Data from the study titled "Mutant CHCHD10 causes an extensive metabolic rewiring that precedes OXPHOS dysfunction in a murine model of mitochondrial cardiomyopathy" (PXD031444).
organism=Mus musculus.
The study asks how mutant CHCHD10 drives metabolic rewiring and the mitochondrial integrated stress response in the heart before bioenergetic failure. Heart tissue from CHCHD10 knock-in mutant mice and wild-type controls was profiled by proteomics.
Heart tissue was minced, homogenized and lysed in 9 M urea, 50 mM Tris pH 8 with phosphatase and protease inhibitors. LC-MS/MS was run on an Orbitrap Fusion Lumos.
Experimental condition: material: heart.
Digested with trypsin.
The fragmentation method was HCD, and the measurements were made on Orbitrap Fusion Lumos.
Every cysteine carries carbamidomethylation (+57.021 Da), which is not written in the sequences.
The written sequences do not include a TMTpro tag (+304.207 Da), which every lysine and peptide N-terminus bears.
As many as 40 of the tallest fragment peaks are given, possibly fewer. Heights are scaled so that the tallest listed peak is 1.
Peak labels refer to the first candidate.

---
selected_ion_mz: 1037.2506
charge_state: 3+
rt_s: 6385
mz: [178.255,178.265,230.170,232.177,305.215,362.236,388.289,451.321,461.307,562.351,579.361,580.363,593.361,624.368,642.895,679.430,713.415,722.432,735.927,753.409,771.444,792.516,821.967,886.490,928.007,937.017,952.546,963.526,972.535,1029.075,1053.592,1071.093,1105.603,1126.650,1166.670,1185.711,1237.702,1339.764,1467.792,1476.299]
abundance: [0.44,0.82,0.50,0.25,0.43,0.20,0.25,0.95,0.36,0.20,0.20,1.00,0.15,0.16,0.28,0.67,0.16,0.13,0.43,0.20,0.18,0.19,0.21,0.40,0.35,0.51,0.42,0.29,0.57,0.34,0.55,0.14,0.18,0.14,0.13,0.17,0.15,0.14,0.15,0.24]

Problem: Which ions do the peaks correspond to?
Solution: y(1) at 451.32, y(2) at 580.36, y(3) at 679.43, y(4) at 792.52, y(5) at 952.55, y(6) at 1053.59, y(7) at 1166.67, y(8) at 1237.70, y(10) at 1467.79, b(1) at 362.24, b(2) at 461.31, b(3) at 624.37, b(4) at 753.41, b(5) at 1185.71, b(5) 2+ at 593.36, b(6) 2+ at 642.90, b(8) 2+ at 735.93, b(9) 2+ at 771.44, b(10) 2+ at 821.97, b(11) 2+ at 886.49, b(12) 2+ at 937.02, b(13) 2+ at 972.54, b(14) 2+ at 1029.08, y(2)-H2O at 562.35, b(12)-H2O 2+ at 928.01, b(13)-H2O 2+ at 963.53, b(15)-NH3 2+ at 1071.09, tag ion at 305.22

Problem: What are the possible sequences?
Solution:
1) GVYEKVGEATETALTCLVEK: confident

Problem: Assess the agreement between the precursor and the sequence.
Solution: Theoretical m/z 1037.2472; mass error +3.3 ppm.